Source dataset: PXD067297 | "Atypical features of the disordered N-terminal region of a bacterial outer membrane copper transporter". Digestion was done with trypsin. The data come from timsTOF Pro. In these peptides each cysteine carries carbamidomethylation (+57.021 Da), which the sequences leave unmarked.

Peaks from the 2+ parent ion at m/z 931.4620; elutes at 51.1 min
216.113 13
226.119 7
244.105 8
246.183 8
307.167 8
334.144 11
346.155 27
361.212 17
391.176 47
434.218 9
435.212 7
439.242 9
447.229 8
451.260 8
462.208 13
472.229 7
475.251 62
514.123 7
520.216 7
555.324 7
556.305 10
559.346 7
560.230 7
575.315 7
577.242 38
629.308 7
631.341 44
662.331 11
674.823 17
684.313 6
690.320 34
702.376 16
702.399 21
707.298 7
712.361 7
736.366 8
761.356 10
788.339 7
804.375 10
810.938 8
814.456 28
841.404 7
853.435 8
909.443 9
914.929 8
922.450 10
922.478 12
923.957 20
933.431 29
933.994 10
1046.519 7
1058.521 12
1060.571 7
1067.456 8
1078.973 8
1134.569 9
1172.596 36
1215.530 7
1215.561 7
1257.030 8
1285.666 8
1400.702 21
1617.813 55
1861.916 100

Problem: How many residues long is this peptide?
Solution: The peptide is 18 residues long.

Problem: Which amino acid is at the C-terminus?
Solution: That is lysine (K).

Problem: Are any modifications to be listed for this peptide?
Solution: No.

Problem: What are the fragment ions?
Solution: y2+ +VK 246.183; y3+ +D 361.212; y5+ +GG 475.251; y7+ +GV 631.341; y8+ +A 702.376; y12+ 1172.596; y13+ +L 1285.666; y14+ +D 1400.702; y15++ +A 736.366; b2+ +GW 244.105; b3+ +F 391.176; b4+ +A 462.208; b5+ +D 577.242; b6+ +L 690.320; b7+ +N 804.375; y6-H2O+ 556.305; a2+ 216.113; a4+ 434.218; a6+ 662.331; parent-H2O++ 922.450; parent+ 1861.916; int. WFAD 520.216

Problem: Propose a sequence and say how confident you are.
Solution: GWFADLNQDLAGVGGDVK
Confidence: 99%